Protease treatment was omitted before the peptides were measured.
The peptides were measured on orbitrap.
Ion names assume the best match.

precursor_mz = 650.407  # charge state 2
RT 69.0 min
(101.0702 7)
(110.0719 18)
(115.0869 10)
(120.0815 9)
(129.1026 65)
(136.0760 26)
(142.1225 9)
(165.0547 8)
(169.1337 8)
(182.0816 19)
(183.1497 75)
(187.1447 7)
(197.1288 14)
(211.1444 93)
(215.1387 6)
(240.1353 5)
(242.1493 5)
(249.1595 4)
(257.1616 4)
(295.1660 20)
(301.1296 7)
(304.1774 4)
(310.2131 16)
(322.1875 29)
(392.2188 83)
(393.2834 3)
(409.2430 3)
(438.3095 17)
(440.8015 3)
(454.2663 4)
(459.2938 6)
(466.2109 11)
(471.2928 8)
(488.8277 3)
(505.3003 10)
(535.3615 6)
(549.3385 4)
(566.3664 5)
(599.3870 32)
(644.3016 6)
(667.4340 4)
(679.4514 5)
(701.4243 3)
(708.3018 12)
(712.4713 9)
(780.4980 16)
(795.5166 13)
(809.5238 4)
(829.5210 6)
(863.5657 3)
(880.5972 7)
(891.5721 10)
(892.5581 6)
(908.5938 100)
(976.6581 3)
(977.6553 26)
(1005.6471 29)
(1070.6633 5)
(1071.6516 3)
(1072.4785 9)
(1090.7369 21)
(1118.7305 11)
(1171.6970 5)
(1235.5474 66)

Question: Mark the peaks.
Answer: 908.59: b8 | 392.22: y3 | 599.39: b5 | 1005.65: b9 | 136.08: immonium Y | 977.66: a9 | 1090.74: a10 | 295.17: y2 | 182.08: y1 | 438.31: int. KPVL | 310.21: int. PVL | 795.52: b7 | 1118.73: b10 | 891.57: b8-NH3 | 505.30: y4 | 471.29: b4 | 880.60: a8 | 101.07: immonium Q | 829.52: y7 | 1070.66: y9 | 454.27: b4-NH3 | 701.42: y6

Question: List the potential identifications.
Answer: KTLQKPVLPLY 0.99

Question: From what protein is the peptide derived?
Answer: Dynamin-binding protein (DNMBP, Q6XZF7), residues 469 to 479.